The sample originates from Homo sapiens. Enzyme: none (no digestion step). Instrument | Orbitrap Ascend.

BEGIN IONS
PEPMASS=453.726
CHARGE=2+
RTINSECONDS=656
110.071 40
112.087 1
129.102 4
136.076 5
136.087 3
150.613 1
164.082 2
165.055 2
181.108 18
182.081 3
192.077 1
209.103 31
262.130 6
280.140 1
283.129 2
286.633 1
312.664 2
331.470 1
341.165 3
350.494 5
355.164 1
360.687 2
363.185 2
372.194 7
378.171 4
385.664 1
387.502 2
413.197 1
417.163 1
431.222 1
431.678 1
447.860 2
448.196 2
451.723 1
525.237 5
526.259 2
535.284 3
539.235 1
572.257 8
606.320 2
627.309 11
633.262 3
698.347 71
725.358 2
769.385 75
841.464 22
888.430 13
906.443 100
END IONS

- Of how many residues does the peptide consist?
  8 residues in total.

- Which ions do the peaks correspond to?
  182.081: y1 +Y, 283.129: y2 +T, 526.259: y4 +SR, 627.309: y5 +T, 698.347: y6 +A, 769.385: y7 +A, 209.103: b2 +HA, 280.140: b3 +A, 312.664: b6²⁺ +TSR, 363.185: b7²⁺ +T, 341.165: y6-NH3²⁺, 262.130: b3-H2O, 181.108: a2, 906.443: prec, 110.071: immonium H, 112.087: immonium R-NH3, 136.076: immonium Y

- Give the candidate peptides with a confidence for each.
  HAATSRTY [99%]

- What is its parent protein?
  tRNA pseudouridine synthase-like 1 (PUSL1, Q8N0Z8), residues 123 to 130.

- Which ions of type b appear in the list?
  b2, b3, b6 and b7.